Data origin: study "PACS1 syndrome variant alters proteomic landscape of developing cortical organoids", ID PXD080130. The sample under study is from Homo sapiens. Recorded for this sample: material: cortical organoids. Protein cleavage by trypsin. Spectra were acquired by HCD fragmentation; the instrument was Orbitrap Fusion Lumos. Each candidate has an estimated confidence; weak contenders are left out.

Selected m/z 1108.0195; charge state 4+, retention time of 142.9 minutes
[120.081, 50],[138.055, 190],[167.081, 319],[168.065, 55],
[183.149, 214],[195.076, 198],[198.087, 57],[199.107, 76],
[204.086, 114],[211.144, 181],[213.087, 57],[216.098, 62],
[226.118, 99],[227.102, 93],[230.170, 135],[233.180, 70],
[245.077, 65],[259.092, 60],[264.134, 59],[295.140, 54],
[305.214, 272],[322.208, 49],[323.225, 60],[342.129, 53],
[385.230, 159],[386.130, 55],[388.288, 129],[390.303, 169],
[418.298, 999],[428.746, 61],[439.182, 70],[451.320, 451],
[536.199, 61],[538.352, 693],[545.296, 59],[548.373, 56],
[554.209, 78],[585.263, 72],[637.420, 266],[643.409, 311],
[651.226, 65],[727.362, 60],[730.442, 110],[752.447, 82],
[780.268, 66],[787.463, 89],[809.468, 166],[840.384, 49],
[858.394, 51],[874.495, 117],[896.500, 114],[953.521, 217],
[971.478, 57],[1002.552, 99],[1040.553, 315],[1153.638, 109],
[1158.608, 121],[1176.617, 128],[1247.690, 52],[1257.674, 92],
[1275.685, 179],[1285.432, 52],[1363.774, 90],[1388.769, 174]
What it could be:
1) [TMTpro]-LPQSGSQSSVIPS[Phospho]PPEDDEEEDNDEPLLSGSGDVSK[TMTpro] (confident, 99%)
Chemical formula: C170[13C]14H293N42[15N]4O77P; Precursor mass error: -0.6 ppm; Intensity explained: 73%; Bonds covered: 19 of 35; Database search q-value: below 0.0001
Annotation: 451.320 -> y1, 538.352 -> y2, 637.420 -> y3, 752.447 -> y4, 809.468 -> y5, 896.500 -> y6, 953.521 -> y7, 1040.553 -> y8, 1153.638 -> y9, 1363.774 -> y11, 418.298 -> b1, 643.409 -> b3, 730.442 -> b4, 787.463 -> b5, 874.495 -> b6, 1002.552 -> b7, 1176.617 -> b9, 1275.685 -> b10, 1388.769 -> b11, 1158.608 -> b9-18, 1257.674 -> b10-18, 390.303 -> a1, 1247.690 -> a10, 183.149 -> int(IP-28), 198.087 -> int(QS-18), 199.107 -> int(PE-28), 211.144 -> int(IP), 216.098 -> int(QS), 226.118 -> int(PQ), 227.102 -> int(PE), 245.077 -> int(ED), 259.092 -> int(EE), 342.129 -> int(PED), 439.182 -> int(PPED), 554.209 -> int(PPEDD), 585.263 -> int(PQSGSQ), 305.214 -> tag ion